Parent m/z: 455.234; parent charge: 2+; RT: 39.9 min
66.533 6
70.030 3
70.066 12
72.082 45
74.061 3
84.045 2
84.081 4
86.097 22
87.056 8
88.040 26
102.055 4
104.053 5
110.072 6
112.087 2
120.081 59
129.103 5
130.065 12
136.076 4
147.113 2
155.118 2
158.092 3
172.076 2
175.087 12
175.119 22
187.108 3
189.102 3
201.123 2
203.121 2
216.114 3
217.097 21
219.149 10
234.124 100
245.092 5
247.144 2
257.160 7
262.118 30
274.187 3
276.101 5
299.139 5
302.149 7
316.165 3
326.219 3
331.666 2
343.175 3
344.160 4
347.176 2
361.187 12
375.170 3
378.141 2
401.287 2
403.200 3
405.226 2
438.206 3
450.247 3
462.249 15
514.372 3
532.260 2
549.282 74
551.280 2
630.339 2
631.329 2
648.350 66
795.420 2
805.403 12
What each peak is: a2 = 234.124, y5 = 549.282, y6 = 648.350, immonium F = 120.081, immonium V = 72.082, b2 = 262.118, y1 = 175.119, y4 = 462.249, b3 = 361.187, FV-28 internal = 219.149, a1 = 87.056, y2-17 = 257.160, SGM internal = 276.101, immonium M = 104.053, b2-17 = 245.092, b3-17 = 344.160, VSGM internal = 375.170, y2 = 274.187, b3-18 = 343.175, VS internal = 187.108, y1-17 = 158.092, y6-17^2 = 316.165, y6-18 = 630.339, y5-17 = 532.260, immonium R-17 = 112.087, y7 = 795.420, y3 = 405.226, FV internal = 247.144, y6-17 = 631.329
Top candidate: NFVSGMVR, confident, 99%
Chemical formula: C39H64N12O11S
Intensity explained: 71%
Cleavages seen: 7 of 7
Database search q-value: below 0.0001
Organism: Myxococcus xanthus
Neutral mass: 908.453 Da
Order taken from the database: none

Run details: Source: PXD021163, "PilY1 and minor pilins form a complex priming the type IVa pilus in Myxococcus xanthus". Species of origin: Myxococcus xanthus DK 1622. Digested with trypsin. The instrument used was Q Exactive.